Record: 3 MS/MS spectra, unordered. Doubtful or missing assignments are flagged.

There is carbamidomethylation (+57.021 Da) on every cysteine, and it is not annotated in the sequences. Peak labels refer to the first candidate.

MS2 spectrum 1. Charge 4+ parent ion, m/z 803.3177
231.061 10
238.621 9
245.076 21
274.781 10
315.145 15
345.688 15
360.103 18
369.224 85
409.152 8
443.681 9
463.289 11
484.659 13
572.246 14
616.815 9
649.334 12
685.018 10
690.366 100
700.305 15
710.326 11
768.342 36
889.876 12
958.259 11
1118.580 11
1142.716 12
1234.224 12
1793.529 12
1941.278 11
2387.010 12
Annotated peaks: 369.22 [y3] | 690.37 [y6] | 345.69 [y6^2] | 710.33 [y12^2] | 889.88 [y15^2] | 315.15 [b2] | 572.25 [b4] | 700.31 [b5] | 231.06 [int DD] | 245.08 [int DE] | 360.10 [int DED]
Suggested sequence: WQEQQDEDEDEDEDDEDEQIPSHPPR, probability 90%
Modified residues: none
Calculated mass: 3209.2453 Da
Precursor mass error: -1.1 ppm
Bond coverage: 7 of 25

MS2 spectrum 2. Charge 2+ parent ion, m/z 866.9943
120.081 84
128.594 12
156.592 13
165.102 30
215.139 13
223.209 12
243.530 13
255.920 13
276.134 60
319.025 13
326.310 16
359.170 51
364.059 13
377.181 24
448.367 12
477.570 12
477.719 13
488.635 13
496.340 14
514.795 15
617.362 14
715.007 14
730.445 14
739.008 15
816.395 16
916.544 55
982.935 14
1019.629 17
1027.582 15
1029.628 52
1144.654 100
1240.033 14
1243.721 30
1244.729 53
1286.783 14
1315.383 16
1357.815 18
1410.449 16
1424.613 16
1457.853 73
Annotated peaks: 617.36 [y5] | 730.45 [y6] | 916.54 [y8] | 1029.63 [y9] | 1144.65 [y10] | 1243.72 [y11] | 1457.85 [y13] | 276.13 [b2] | 377.18 [b3] | 359.17 [b3-18] | 215.14 [int TL] | 120.08 [F immonium]
Suggested sequence: FQTLVDLSVIEILSR, probability 99%
Modified residues: none
Calculated mass: 1731.9771 Da
Precursor mass error: -1.8 ppm
Bond coverage: 8 of 14

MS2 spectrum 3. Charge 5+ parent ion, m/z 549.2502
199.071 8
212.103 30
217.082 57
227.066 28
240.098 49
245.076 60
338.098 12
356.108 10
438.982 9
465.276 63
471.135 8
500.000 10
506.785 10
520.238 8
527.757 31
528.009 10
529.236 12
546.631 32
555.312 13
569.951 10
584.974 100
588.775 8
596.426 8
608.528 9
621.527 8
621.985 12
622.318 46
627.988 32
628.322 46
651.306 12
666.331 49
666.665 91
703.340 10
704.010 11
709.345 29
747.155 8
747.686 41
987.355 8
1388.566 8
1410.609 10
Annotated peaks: none made
Suggested sequence: none found

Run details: Sample organism: Glycine max. Soy ingredients extracted in 50 mM Tris-HCl pH 8.6 with 6 M urea, 20 mM DTT, 1% PVPP; in-solution trypsin digestion, C18 spin column cleanup; LC-MS/MS top 10 data-dependent acquisition on Q Exactive Plus Orbitrap. The sample: material: seed (soy ingredient); extract: Tris-HCl urea DTT PVPP buffer, tryptic digest. Digestion protease: trypsin. Peptide fragmentation: HCD.